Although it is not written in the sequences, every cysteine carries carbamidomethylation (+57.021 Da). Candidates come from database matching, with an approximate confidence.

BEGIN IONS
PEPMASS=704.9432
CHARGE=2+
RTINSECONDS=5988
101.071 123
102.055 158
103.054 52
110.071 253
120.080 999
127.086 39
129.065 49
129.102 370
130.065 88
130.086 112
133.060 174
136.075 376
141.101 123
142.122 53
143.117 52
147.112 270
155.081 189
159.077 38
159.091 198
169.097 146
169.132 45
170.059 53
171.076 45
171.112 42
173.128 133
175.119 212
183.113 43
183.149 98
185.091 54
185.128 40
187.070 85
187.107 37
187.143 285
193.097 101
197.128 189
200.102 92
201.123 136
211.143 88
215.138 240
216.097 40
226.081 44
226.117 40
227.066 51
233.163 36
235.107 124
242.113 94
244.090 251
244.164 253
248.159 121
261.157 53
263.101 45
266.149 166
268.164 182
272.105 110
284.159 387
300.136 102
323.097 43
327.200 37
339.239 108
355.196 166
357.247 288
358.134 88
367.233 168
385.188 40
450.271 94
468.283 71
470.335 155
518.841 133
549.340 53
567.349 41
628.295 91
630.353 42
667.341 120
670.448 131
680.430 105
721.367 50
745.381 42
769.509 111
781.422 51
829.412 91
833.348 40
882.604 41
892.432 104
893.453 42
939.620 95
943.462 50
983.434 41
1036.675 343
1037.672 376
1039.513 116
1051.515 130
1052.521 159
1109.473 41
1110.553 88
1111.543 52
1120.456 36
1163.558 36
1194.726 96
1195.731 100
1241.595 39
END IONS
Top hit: ITSAPGLVTVLPLK
Match probability: 99%
Mods: none
Share of listed intensity explained: 35%
Cleavages seen: 9 of 13
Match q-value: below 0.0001
Precursor neutral mass: 1407.872 Da
Order not shown by the fragments: I1-T2, S3-A4, T9-V10, P12-L13
Peaks accounted for:
ion	m/z
y1	147.112
y3	357.247
y4	470.335
y6	670.448
y7	769.509
y8	882.604
y9	939.620
y10	1036.675
y10++	518.841
b2	215.138
y1-H2O	129.102
y1-NH3	130.086
y3-H2O	339.239
b2-H2O	197.128
b3-H2O	284.159
b4-H2O	355.196
a2	187.143
internal APG	226.117
internal PGL	268.164
internal PGLV	367.233
internal PGLVT	468.283
internal PGLVTV	567.349
y10 isotope	1037.672
Likely interfering peptide: APMAFFDTTPVGR/2 at m/z 705.35, with b2 169.097, y1 175.119, b3 300.136, y6 630.353, y7 745.381, y9 1039.513, y10 1110.553, y11 1241.595

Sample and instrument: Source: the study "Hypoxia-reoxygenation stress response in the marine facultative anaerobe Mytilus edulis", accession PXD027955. Sample origin: Mytilus edulis. The sample: material: digestive gland mitochondria; extract: phosphoprotein enrichment; treatment: normoxic control. Proteins were cut into peptides with trypsin. Mass spectrometer: Q Exactive.